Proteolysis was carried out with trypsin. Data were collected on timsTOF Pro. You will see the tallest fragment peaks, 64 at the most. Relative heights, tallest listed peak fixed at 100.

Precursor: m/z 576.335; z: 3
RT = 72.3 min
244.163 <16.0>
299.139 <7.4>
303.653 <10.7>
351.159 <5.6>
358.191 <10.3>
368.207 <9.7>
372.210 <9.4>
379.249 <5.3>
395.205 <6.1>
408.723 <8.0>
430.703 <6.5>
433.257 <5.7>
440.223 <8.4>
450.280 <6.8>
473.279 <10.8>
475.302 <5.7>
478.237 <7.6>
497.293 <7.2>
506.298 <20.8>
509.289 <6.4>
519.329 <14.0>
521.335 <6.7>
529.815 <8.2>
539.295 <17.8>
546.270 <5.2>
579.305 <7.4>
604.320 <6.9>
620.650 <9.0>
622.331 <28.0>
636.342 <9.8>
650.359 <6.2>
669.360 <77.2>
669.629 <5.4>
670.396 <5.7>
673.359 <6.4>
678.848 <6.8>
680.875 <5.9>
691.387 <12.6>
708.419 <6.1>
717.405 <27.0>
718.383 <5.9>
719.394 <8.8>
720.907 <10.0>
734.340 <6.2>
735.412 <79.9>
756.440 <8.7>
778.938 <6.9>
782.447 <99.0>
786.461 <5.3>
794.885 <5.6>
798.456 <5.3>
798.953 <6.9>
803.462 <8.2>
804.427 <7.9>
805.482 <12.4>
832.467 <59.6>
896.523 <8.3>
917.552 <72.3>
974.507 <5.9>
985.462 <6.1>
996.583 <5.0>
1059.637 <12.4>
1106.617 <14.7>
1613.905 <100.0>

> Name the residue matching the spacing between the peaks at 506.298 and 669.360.
The interval measures 163.062 and matches tyrosine (Y), residue mass 163.063.

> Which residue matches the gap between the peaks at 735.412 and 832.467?
The peaks are 97.055 apart, matching proline (P) with residue mass 97.053.

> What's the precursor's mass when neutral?
Evaluating 3 × (m/z − 1.00728) gives 1725.983 Da.

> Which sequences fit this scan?
IGVLHTNPILYYVPK - confident, 99%

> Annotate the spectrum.
y2 244.163 | b7++ 368.207 | b9++ 473.279 | y4 506.298 | b10++ 529.815 | y5 669.360 | b7-H2O 717.405 | b7-NH3 718.383 | y12-NH3++ 720.907 | b7 735.412 | y13++ 778.938 | y6 782.447 | y14-H2O++ 798.456 | y14-NH3++ 798.953 | b8 832.467 | y9 1106.617 | y14 1613.905

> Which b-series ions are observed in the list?
b7, b8, b9 and b10.